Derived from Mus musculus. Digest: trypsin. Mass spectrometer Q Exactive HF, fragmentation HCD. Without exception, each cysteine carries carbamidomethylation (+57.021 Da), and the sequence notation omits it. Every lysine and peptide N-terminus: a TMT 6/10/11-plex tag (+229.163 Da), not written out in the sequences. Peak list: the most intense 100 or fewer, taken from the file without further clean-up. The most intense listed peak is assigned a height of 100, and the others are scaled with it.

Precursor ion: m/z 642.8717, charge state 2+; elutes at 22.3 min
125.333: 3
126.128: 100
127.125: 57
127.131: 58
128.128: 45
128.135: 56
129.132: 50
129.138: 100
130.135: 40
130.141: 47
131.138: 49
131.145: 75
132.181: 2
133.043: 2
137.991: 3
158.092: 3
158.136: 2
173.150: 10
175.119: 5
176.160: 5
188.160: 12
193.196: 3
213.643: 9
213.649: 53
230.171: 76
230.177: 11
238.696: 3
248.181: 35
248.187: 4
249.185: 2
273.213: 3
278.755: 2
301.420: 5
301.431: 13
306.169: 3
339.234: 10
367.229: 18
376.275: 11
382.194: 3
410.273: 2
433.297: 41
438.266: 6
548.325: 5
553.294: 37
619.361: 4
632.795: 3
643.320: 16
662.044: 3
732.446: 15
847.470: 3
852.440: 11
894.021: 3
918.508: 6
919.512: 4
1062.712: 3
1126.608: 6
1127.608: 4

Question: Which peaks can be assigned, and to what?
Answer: 126.128 reporter, 127.125 reporter, 127.131 reporter, 128.128 reporter, 128.135 reporter, 129.132 reporter, 129.138 reporter, 130.135 reporter, 130.141 reporter, 131.138 reporter, 131.145 reporter, 230.171 cleaved tag, 339.234 a1, 367.229 b1, 376.275 y1, 410.273 a2, 433.297 y2, 438.266 b2, 548.325 y3, 553.294 b3, 619.361 y4, 732.446 y5, 847.470 y6, 852.440 b6, 918.508 y7, 919.512 y7 M+1

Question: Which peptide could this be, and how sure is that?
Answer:
#1 HADLAN(deam)GK: 0.99

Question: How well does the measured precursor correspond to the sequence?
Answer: Expected m/z 642.8692; deviation +3.8 ppm.

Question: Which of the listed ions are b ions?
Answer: b1, b2, b3 and b6.

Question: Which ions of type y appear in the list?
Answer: y1, y2, y3, y4, y5, y6 and y7.

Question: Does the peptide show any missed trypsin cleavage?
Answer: No, none.